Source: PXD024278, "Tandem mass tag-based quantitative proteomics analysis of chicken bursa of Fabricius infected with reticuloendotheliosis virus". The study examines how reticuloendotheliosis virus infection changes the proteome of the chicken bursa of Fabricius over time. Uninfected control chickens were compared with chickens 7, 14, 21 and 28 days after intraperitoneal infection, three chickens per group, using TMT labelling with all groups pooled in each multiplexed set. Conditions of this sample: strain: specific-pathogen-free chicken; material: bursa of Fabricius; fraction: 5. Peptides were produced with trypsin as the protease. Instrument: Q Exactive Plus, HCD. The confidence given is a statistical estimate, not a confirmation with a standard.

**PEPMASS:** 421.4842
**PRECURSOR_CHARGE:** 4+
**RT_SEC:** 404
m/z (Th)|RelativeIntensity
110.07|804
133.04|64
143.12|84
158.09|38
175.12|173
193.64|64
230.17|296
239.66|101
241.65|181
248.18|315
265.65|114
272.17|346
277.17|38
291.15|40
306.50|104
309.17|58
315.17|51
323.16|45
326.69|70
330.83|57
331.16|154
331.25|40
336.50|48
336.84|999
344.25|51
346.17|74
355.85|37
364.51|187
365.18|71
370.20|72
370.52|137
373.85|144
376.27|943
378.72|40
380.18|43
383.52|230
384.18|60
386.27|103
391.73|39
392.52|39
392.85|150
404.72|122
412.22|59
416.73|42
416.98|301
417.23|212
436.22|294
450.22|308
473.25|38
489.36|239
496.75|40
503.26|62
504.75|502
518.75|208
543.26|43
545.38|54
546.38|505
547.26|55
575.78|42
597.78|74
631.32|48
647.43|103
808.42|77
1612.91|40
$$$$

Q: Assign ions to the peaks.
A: 376.27 -> y1; 489.36 -> y2; 546.38 -> y3; 647.43 -> y4; 386.27 -> b1; 193.64 -> b1 2+; 326.69 -> b3 2+; 370.20 -> b4 2+; 450.22 -> b5 2+; 518.75 -> b6 2+; 346.17 -> b6 3+; 597.78 -> b8 2+; 416.98 -> precursor-H2O 4+; 417.23 -> precursor-NH3 4+; 110.07 -> immonium H; 133.04 -> immonium C(cam); 230.17 -> tag ion

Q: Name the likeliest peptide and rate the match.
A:
- [TMT6plex]-RHESC[Carbamidomethyl]HTGIK[TMT6plex]	high, 99%